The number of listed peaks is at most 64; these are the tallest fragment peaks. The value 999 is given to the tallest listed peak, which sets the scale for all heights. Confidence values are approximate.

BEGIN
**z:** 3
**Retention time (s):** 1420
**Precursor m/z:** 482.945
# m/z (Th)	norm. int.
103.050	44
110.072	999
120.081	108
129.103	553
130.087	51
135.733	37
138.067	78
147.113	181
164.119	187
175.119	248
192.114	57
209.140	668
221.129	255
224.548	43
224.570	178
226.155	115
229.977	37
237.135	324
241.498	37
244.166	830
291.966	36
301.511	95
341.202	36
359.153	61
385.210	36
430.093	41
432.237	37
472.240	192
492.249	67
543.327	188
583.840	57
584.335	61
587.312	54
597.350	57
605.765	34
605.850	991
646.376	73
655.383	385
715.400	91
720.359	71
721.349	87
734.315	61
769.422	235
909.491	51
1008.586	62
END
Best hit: HVATLRPEPATVR, 99%
PTMs: none
Explained intensity: 51%
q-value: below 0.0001
Order not fixed by the main ion series: A3-R6, P7-E8, P9-V12
Peak identities:
110.072	imm. H
175.119	y1
209.140	a2
237.135	b2
385.210	y7++
543.327	y5
605.850	y11++
646.376	y12-H2O++
655.383	y12++
769.422	y7

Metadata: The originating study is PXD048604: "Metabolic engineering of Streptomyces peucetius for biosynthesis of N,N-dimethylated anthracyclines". The biological source of the sample is Streptomyces peucetius subsp. caesius. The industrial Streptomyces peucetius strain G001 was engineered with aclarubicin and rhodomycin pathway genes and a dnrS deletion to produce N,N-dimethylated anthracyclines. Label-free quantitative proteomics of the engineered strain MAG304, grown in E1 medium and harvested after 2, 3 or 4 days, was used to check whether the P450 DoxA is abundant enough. The protease used was trypsin. Fragmentation by HCD; spectra measured on Q Exactive HF.